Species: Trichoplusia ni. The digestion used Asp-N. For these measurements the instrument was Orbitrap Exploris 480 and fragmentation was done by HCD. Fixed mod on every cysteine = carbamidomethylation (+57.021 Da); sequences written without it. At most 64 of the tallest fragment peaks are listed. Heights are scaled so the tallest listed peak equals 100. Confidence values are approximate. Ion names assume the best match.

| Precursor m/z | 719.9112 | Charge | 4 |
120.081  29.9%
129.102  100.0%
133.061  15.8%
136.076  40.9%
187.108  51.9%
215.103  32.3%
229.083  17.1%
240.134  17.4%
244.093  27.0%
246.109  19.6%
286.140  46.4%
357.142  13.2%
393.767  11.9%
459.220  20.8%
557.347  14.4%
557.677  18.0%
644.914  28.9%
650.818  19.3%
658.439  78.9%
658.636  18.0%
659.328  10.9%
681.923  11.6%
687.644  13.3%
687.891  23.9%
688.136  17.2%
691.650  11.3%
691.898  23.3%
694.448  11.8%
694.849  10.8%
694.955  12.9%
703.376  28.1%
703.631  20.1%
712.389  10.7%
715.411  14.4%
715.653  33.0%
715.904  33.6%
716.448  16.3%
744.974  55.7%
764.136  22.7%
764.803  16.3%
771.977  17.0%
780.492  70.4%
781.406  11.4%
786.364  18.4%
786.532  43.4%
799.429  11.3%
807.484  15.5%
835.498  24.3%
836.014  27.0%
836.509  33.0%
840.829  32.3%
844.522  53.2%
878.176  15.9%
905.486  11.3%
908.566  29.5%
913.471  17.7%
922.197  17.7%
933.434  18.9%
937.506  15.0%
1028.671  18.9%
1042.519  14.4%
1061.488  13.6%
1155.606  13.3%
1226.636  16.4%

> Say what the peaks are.
129.102 y(1)-18
658.439 y(6)
780.492 y(14)^2+
744.974 y(13)^2+
844.522 y(15)^2+
786.532 y(7)
715.904 prec-17^4+ M+1
715.653 prec-17^4+
836.509 y(15)-17^2+ M+1
840.829 y(22)^3+
120.081 imm. F
908.566 y(16)^2+
644.914 y(11)^2+
244.093 int DQ
836.014 y(15)-17^2+
691.898 y(24)^4+ M+1
764.136 y(20)^3+
650.818 b(11)-17^2+
1028.671 y(9)
933.434 b(8)
786.364 b(7)
229.083 b(2)
771.977 y(14)-17^2+
715.411 prec-18^4+
1061.488 b(9)
357.142 b(3)
694.955 y(12)^2+ M+1
393.767 y(7)^2+
694.448 y(12)^2+
691.650 y(24)^4+
659.328 b(11)^2+
694.849 b(12)^2+

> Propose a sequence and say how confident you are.
1. (ac)-ADQTEKAFQKQATVFLNKKGGLKRK [high, 99%]